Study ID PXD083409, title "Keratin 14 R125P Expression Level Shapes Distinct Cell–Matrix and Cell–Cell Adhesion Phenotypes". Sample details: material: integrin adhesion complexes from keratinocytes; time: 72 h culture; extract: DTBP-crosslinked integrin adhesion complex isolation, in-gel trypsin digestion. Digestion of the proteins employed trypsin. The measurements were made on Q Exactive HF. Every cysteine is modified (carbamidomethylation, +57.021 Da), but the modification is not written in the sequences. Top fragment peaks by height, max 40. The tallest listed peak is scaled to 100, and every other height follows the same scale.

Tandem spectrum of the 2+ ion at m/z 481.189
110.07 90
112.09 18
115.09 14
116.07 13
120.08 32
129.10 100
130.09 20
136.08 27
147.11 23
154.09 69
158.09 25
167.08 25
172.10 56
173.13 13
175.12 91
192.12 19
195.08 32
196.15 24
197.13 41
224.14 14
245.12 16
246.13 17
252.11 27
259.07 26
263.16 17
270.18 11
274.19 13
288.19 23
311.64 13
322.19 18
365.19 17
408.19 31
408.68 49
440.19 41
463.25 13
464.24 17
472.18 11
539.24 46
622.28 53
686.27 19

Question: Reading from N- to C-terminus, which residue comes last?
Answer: Arginine, R.

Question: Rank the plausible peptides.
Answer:
- QM[Oxidation]M[Oxidation]GCFR - very strong, 99%

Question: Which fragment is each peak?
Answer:
- 175.12: y1 +R
- 322.19: y2 +F
- 539.24: y4 +GC
- 686.27: y5 +M[Oxidation]
- 158.09: y1-NH3
- 622.28: y5-CH4SO
- 259.07: b2-NH3
- 472.18: parent-H2O^2+
- 112.09: immonium R-NH3
- 120.08: immonium F

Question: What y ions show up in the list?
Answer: y1, y2, y4 and y5.

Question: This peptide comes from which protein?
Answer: Cathepsin L2 (CTSV, O60911), residues 90 to 96.

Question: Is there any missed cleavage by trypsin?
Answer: Zero.